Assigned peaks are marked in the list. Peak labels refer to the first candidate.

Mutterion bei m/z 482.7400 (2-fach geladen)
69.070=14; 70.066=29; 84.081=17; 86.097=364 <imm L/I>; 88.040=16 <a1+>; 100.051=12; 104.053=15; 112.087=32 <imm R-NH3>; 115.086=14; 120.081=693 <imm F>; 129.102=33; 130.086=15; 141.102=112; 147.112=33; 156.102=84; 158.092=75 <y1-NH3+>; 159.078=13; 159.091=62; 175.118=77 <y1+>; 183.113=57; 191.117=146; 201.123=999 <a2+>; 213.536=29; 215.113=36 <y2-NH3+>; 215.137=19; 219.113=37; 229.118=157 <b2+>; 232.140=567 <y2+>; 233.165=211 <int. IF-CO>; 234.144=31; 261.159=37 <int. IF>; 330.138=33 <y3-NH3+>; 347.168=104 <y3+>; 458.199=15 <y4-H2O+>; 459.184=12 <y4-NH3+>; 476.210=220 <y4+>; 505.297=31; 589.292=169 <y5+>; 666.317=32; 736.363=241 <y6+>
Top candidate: DIFIEN[+0.9840]GR
Certainty: 0.99
Modified residues: deamidation on N6; Molecular formula: C42H65N11O15; Theoretical neutral mass: 963.4662 Da; Precursor error: -0.7 ppm; Intensity explained: 83%; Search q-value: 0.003; Observed mass: 963.465 Da

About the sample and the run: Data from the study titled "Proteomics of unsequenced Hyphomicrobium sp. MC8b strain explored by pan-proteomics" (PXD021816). This one is from Hyphomicrobium sp. MC8b. The sample: strain: MC8b; material: cells; medium: mineral minimal medium; time: exponential phase; genome: PRJEB40967. Digestion was done with trypsin. Recorded on Q Exactive HF.